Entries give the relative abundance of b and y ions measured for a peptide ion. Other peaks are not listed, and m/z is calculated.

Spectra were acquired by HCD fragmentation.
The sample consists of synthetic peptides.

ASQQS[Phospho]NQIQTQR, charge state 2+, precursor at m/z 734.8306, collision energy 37
159.076 <15> <b2>
175.119 <65> <y1>
303.178 <31> <y2>
404.225 <86> <y3>
532.284 <100> <y4>
645.368 <59> <y5>
773.426 <30> <y6>
887.469 <37> <y7>
1054.468 <16> <y8>

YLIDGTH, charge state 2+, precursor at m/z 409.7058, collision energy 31
156.077 <100> <y1>
257.124 <12> <y2>
277.155 <14> <b2>
314.146 <33> <y3>
429.173 <42> <y4>
542.257 <49> <y5>
655.341 <14> <y6>

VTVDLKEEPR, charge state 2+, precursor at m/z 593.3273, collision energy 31
175.119 <9> <y1>
201.123 <45> <b2>
272.172 <100> <y2>
329.680 <5> <y5^2+>
386.222 <23> <y6^2+>
401.214 <12> <y3>
415.219 <21> <b4>
443.735 <26> <y7^2+>
493.269 <49> <y8^2+>
528.303 <4> <b5>
530.257 <43> <y4>
543.793 <62> <y9^2+>
656.398 <1> <b6>
658.352 <53> <y5>
771.436 <40> <y6>
785.440 <6> <b7>
886.463 <72> <y7>
914.483 <16> <b8>
985.531 <45> <y8>
1086.579 <9> <y9>

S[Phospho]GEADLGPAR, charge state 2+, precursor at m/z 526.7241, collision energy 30
175.119 <9> <y1>
225.027 <7> <b2>
343.209 <15> <y3>
354.070 <27> <b3>
400.230 <64> <y4>
443.225 <1> <y9^2+>
513.314 <53> <y5>
540.134 <3> <b5>
628.341 <47> <y6>
699.378 <100> <y7>
828.421 <3> <y8>
885.442 <4> <y9>